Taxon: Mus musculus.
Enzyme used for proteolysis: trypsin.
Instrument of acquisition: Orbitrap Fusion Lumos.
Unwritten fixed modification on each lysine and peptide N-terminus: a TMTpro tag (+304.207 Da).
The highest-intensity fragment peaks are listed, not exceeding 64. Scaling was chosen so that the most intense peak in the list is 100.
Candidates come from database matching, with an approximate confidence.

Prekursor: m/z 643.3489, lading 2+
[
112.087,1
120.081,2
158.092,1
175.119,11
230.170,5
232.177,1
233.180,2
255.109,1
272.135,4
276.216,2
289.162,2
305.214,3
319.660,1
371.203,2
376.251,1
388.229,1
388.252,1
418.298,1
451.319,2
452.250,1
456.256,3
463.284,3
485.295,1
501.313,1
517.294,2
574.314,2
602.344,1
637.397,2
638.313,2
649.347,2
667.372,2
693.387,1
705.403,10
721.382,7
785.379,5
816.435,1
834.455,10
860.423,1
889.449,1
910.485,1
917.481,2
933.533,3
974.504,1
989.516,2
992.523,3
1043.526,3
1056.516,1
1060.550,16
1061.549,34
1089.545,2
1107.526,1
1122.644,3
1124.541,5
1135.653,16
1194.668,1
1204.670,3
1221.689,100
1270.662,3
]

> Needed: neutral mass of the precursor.
1284.683 Da = 2 × (m/z − 1.00728).

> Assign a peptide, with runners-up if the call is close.
  M(ox)EGFIVNR (confident, 99%)

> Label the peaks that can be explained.
immonium R-NH3	112.087
immonium F	120.081
y1-NH3	158.092
y1	175.119
y2-NH3	272.135
y2	289.162
intact tag	305.214
y3-NH3	371.203
y3	388.229
b1	452.250
y4	501.313
b2-CH4SO	517.294
b3-CH4SO	574.314
b3	638.313
y6	705.403
b4-CH4SO	721.382
b4	785.379
y7-H2O	816.435
b6-CH4SO	933.533